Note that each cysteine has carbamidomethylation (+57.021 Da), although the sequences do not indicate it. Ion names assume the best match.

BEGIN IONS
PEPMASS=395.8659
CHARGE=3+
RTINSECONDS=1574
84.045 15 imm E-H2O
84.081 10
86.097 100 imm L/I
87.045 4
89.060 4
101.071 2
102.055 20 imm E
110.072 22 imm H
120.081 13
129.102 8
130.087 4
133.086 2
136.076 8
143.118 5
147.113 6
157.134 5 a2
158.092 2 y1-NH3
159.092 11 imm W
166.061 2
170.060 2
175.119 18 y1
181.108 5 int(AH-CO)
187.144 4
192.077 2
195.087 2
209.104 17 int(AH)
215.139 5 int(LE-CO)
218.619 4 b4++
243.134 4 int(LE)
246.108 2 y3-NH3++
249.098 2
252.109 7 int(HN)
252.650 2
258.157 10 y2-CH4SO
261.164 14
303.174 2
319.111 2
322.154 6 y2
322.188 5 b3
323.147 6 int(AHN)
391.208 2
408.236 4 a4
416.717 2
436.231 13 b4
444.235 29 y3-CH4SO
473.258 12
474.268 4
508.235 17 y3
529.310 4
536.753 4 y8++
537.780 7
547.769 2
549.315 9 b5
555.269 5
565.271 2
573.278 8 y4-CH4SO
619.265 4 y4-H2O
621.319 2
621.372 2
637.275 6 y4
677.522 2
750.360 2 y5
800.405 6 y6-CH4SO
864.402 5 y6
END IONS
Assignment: LAHNLEWM[Oxidation]R
P(correct): 99%
Formula: C52H80N16O14S | Calculated monoisotopic mass: 1184.5761 Da | Error: -0.2 ppm | Matched intensity: 72% | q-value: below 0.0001 | Protein: Amino acid aldolase or racemase (H16_B1211, Q0K1X3) | Protein positions: 54-62 | Taxon: Cupriavidus necator | Precursor neutral mass: 1184.576 Da

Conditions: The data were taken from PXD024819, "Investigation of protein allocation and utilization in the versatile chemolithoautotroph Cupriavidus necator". The specimen is from Cupriavidus necator H16. Conditions of this sample: strain: H16 (DSM 428); genome: GCA_000009285.2; material: whole cells; setting: chemostat steady state; medium: minimal medium, ammonium limitation (fructose carbon source); dilution rate: 0.25 per hour. Digestion of the proteins employed trypsin. MS instrument: Q Exactive HF | fragmentation: HCD.